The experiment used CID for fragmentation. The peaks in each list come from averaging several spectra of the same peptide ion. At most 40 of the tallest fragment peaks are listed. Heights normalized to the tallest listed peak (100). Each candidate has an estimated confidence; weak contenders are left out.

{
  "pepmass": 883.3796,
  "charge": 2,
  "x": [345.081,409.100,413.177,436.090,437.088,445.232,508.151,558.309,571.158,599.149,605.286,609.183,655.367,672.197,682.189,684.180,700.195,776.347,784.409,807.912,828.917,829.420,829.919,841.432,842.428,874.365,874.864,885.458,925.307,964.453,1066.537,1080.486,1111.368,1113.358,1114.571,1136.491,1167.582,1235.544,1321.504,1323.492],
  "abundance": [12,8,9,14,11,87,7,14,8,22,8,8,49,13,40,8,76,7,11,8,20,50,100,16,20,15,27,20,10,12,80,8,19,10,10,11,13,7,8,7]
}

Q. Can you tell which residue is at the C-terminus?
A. K (lysine).

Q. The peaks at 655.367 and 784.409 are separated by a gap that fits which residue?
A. The gap equals 129.042 and corresponds to glutamate (E), which has a residue mass of 129.043.

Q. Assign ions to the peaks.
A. 436.090 is b(3), 445.232 is y(4), 558.309 is y(5), 571.158 is a(4), 599.149 is b(4), 655.367 is y(6), 672.197 is a(5), 682.189 is b(5)-H2O, 700.195 is b(5), 784.409 is y(7), 841.432 is y(8), 874.365 is parent-H2O^2, 874.864 is parent-NH3^2, 925.307 is b(7), 1066.537 is y(10), 1111.368 is b(9), 1167.582 is y(11), 1321.504 is b(11)

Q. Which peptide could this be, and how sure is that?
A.
* C[Carbamidomethyl]DC[Carbamidomethyl]YTPQGEPIPSNK 0.99

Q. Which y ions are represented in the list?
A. y4, y5, y6, y7, y8, y10 and y11.

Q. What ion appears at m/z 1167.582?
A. m/z 1167.582: y(11), the last 11 residues (TPQGEPIPSNK), charge 1+.

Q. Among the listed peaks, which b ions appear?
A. b3, b4, b5, b7, b9 and b11.